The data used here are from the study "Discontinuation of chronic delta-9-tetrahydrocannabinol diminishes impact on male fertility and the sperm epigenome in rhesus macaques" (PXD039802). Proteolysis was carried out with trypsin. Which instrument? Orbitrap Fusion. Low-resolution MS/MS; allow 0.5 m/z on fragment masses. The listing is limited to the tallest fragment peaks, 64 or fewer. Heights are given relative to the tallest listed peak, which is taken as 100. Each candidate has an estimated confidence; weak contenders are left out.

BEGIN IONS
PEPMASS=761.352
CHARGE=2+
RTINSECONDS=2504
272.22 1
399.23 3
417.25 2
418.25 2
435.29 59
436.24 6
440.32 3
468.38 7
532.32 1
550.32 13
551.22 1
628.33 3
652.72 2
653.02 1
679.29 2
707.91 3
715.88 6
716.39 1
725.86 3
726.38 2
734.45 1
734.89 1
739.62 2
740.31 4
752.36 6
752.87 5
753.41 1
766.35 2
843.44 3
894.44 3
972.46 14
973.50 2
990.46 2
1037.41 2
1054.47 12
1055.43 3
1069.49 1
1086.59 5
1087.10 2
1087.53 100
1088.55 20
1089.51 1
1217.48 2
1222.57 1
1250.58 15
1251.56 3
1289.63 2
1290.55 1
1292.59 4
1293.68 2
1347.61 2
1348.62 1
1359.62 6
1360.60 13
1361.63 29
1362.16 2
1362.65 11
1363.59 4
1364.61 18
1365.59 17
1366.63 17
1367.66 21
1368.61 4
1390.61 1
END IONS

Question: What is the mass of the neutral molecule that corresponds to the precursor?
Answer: 1520.689 Da; that is (m/z − 1.00728) times 2.

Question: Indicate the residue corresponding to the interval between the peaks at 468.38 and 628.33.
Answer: A residue mass of 160.03, that of cysteine (C) with carbamidomethylation, matches the observed gap of 159.95.

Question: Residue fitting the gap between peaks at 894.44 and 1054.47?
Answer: Peak-to-peak difference 160.03; matches cysteine (C) with carbamidomethylation, residue mass 160.03.

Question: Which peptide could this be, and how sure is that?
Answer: [TMTpro]-YC[Carbamidomethyl]QSEDYPR
Assignment confidence: very high

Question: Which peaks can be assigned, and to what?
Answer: 1087.53 -> b6, 435.29 -> y3, 1088.55 -> b6 iso1, 1250.58 -> b7, 972.46 -> b5, 550.32 -> y4, 1054.47 -> y8, 468.38 -> b1, 752.36 -> precursor-18(2+), 436.24 -> y3 iso1, 1251.56 -> b7 iso1, 628.33 -> b2, 843.44 -> b4, 440.32 -> a1, 1055.43 -> y8 iso1, 894.44 -> y7, 973.50 -> b5 iso1, 1347.61 -> b8, 551.22 -> y4 iso1, 272.22 -> y2, 1069.49 -> b6-18, 1348.62 -> b8 iso1

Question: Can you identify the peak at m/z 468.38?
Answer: For m/z 468.38, the assignment is b1: the first residue (Y), charge 1+.

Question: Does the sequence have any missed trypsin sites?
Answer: There are none.

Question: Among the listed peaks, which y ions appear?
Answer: y2, y3, y4, y7 and y8.